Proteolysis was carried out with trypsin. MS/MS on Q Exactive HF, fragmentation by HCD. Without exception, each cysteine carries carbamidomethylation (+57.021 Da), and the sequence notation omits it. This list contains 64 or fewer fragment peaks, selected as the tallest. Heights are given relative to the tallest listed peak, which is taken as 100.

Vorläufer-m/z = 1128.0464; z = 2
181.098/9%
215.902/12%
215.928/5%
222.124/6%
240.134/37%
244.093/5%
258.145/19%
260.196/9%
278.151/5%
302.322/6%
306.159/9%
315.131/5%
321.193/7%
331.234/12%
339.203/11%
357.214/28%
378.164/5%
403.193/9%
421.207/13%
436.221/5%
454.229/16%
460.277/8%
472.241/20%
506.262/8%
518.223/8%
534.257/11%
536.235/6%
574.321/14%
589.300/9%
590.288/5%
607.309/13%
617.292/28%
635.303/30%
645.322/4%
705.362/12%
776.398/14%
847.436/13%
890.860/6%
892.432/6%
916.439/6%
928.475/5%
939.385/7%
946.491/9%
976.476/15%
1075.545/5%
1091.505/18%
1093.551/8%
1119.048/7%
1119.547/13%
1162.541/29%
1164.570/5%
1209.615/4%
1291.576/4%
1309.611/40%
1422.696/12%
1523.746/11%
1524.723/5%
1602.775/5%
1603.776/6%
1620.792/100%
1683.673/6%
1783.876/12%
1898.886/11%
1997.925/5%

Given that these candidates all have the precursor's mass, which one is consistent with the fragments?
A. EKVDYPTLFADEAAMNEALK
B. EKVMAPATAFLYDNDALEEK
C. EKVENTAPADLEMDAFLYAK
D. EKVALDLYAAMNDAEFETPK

Best fit: A

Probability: 99%
Annotated peaks: {"240.13": "b2-H2O", "244.09": "int. NE", "258.15": "b2", "260.20": "y2", "315.13": "int. NEA", "331.23": "y3", "339.20": "b3-H2O", "357.21": "b3", "378.16": "int. VDY", "454.23": "b4-H2O", "460.28": "y4", "472.24": "b4", "506.26": "int. KVDY", "574.32": "y5", "607.31": "a5", "617.29": "b5-H2O", "635.30": "b5", "645.32": "int. PTLFAD", "705.36": "y6", "776.40": "y7", "847.44": "y8", "892.43": "y16 2+", "928.48": "b8-H2O", "946.49": "b8", "976.48": "y9", "1075.55": "b9-H2O", "1091.51": "y10", "1093.55": "b9", "1119.05": "precursor-H2O 2+", "1119.55": "precursor-NH3 2+", "1162.54": "y11", "1309.61": "y12", "1422.70": "y13", "1523.75": "y14", "1602.78": "y15-H2O", "1603.78": "y15-NH3", "1620.79": "y15", "1898.89": "y17"}